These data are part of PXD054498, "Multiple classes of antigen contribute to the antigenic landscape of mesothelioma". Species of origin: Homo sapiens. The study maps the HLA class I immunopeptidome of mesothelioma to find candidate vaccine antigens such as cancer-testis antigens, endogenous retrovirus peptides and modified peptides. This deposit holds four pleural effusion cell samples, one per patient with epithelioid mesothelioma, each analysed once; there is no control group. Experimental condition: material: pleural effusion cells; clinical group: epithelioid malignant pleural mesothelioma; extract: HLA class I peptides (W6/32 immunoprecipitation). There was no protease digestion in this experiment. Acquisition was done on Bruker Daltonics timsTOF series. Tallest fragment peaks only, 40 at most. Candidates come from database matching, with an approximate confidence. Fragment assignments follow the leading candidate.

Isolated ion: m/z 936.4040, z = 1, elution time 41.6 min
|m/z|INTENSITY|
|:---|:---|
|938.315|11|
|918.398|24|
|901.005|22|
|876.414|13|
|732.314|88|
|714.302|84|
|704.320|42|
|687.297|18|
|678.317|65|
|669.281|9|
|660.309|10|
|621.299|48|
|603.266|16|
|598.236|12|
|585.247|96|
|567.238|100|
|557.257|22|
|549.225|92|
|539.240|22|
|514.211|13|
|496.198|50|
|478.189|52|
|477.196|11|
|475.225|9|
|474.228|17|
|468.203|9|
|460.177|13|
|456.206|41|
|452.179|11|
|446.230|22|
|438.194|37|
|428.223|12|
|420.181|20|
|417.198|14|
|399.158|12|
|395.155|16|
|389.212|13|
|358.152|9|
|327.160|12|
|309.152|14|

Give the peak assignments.
621.299 y5
678.317 y6
514.211 b5
585.247 b6
732.314 b7
660.309 y6-H2O
395.155 b4-H2O
496.198 b5-H2O
567.238 b6-H2O
714.302 b7-H2O
557.257 a6
704.320 a7
918.398 precursor-H2O
327.160 int(GPTA)

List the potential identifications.
- EEGPTAFW	confident, 99%

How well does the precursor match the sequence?
With a calculated m/z of 936.4098, the error comes to -6.2 ppm.

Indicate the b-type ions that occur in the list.
b5, b6 and b7.

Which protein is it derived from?
Mitochondrial thiamine pyrophosphate carrier (SLC25A19, Q9HC21), residues 72 to 79.

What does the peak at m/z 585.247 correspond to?
m/z 585.247: b6, the first 6 residues (EEGPTA), charge 1+.